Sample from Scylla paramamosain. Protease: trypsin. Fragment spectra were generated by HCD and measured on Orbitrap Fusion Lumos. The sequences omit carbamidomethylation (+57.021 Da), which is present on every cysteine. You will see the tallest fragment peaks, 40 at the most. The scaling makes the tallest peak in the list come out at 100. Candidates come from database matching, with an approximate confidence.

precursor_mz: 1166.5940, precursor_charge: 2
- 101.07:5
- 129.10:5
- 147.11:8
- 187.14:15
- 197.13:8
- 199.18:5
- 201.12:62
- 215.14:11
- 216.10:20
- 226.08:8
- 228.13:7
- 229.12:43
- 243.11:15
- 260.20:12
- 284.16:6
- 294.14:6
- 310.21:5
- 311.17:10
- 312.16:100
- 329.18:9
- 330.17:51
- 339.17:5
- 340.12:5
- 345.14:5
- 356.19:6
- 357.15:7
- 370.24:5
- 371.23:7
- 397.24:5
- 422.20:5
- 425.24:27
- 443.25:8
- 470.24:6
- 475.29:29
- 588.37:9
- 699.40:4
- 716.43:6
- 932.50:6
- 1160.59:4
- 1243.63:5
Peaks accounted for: 312.16 = b3-H2O, 201.12 = a2, 330.17 = b3, 229.12 = b2, 475.29 = y4, 425.24 = b4-H2O, 216.10 = SQ internal, 243.11 = NQ internal, 187.14 = IT-CO internal, 260.20 = y2, 215.14 = IT internal, 311.17 = QIS-H2O internal, 588.37 = y5, 329.18 = QIS internal, 443.25 = b4, 147.11 = y1, 197.13 = IT-H2O internal, 357.15 = NQN internal, 371.23 = y3-NH3, 228.13 = IN internal, 932.50 = y8, 716.43 = y6, 470.24 = INQN internal, 356.19 = INQ internal, 101.07 = imm. Q, 129.10 = y1-H2O, 345.14 = SEQ internal, 1243.63 = y11-CH4SO, 370.24 = y3-H2O, 1160.59 = y10, 699.40 = y6-NH3
First choice: DITIINQNIM[Oxidation]NNSEQISQIK 99%
Modifications: oxidation on M10 | Calculated monoisotopic mass: 2331.1740 Da | Precursor mass error: -0.2 ppm | Explained intensity: 91% | Measured neutral mass: 2331.173 Da